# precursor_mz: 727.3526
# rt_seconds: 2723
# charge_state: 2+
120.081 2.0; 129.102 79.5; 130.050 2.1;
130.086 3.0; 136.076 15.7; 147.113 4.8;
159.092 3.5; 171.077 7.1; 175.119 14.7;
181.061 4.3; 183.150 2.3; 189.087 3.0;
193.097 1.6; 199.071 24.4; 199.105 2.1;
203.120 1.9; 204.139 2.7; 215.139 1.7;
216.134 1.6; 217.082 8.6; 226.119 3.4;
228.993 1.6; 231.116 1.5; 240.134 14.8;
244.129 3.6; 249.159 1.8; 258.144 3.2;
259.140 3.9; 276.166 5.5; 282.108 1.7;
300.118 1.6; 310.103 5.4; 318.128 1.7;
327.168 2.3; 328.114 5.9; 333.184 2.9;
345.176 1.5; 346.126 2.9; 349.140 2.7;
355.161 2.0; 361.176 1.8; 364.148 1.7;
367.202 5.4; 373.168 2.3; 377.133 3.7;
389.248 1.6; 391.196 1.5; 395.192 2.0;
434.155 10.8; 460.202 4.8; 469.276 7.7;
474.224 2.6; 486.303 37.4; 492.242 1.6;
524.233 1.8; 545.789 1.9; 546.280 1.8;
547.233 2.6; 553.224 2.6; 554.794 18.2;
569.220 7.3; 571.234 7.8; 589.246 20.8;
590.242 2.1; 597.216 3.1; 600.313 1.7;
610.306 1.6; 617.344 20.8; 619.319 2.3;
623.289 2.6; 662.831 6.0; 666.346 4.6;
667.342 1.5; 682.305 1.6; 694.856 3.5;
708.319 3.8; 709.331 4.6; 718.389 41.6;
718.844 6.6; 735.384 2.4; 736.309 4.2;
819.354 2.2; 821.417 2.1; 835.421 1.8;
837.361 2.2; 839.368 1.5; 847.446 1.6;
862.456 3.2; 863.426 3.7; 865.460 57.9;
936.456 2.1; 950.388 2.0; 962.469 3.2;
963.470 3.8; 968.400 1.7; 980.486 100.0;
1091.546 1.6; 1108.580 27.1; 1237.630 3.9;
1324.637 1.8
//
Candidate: (ac)-SSEKDFTMPITR (prob. 99%)
Formula: C62H100N16O22S
Precursor error: -0.8 ppm
Bond coverage: 11 of 11
Observed mass: 1452.691 Da
Residues whose order the peaks leave open: none
Fragment ions:
y1 175.119
y2 276.166
y3 389.248
y4 486.303
y5 617.344
y6 718.389
y7 865.460
y8 980.486
y9 1108.580
y9++ 554.794
y10 1237.630
y10++ 619.319
y11++ 662.831
b1 130.050
b2 217.082
b3 346.126
b4 474.224
b5 589.246
b6 736.309
b7 837.361
b8 968.400
y2-NH3 259.140
y4-NH3 469.276
y5-NH3 600.313
y7-H2O 847.446
y8-H2O 962.469
y9-NH3 1091.546
y9-H2O++ 545.789
y9-NH3++ 546.280
y10-H2O++ 610.306
b2-H2O 199.071
b3-H2O 328.114
b5-H2O 571.234
b7-H2O 819.354
b8-H2O 950.388
a2 189.087
a3 318.128
a6 708.319
precursor-NH3++ 718.844
int(IT) 215.139
int(KD-CO) 216.134
int(EK-H2O) 240.134
int(KD) 244.129
int(EK) 258.144
int(SEK-H2O) 327.168
int(SEK) 345.176
int(EKD-H2O) 355.161
int(DFT) 364.148
int(EKD) 373.168
int(KDF) 391.196
int(SEKD) 460.202
int(KDFT) 492.242
imm. F 120.081
y8-H2O 13C 963.470

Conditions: Experimental condition: organism: Metallosphaera javensis and Candidatus Micrarchaeota ARM-1; material: whole cells; treatment: co-culture with symbiont ARM-1. Protease: trypsin. Spectra were recorded on Orbitrap Exploris 480 using HCD fragmentation.